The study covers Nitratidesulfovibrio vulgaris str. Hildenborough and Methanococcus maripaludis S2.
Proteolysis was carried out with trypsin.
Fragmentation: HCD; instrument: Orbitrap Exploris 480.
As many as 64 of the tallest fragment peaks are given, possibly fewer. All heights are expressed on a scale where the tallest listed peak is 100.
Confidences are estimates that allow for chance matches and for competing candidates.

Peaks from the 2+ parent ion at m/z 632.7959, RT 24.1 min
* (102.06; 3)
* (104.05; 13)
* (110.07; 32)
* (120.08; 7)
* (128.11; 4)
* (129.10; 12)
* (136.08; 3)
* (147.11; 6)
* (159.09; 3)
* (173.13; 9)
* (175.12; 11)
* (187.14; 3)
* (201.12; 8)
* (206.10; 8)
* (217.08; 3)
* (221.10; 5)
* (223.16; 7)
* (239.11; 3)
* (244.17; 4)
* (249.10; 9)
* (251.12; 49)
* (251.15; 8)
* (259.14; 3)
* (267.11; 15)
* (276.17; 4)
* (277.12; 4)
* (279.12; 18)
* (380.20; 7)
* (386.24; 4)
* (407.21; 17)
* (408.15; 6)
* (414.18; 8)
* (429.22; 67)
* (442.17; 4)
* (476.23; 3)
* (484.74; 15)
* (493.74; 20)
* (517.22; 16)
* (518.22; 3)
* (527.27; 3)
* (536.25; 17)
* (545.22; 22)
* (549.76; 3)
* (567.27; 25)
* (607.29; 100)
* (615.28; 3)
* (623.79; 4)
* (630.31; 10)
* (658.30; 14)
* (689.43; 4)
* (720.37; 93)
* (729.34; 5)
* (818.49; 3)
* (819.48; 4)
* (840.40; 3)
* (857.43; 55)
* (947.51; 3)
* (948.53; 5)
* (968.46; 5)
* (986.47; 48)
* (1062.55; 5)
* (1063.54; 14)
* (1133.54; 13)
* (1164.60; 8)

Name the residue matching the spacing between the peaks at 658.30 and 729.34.
Gap 71.04: alanine (A), residue mass 71.04.

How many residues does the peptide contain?
10 residues.

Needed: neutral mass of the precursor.
M = (m/z − 1.00728) × 2 = 1263.577 Da.

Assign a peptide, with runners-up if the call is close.
MFEHLAEMTR (0.99)

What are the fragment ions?
102.06: imm. E
104.05: imm. M
110.07: imm. H
120.08: imm. F
175.12: y1
223.16: int(HL-CO)
239.11: int(EH-CO)
249.10: int(EH-H2O)
251.12: a2
251.15: int(HL)
259.14: y2-NH3
267.11: int(EH)
276.17: y2
277.12: int(FE)
279.12: b2
380.20: int(EHL)
407.21: y3
414.18: int(FEH)
429.22: y7++
484.74: y8-H2O++
493.74: y8++
517.22: a4
536.25: y4
545.22: b4
567.27: y9++
607.29: y5
623.79: prec-H2O++
630.31: a5
658.30: b5
720.37: y6
729.34: b6
840.40: y7-NH3
857.43: y7
968.46: y8-H2O
986.47: y8
1133.54: y9

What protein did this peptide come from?
2-hydroxyglutaryl-CoA dehydratase (Component D) related protein (MMP0346, Q6M0C5, Methanococcus maripaludis), residues 110 to 119.

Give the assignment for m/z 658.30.
m/z 658.30 = b5; the first 5 residues (MFEHL), charge 1+.

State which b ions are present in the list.
b2, b4, b5 and b6.

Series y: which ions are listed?
y1, y2, y3, y4, y5, y6, y7, y8 and y9.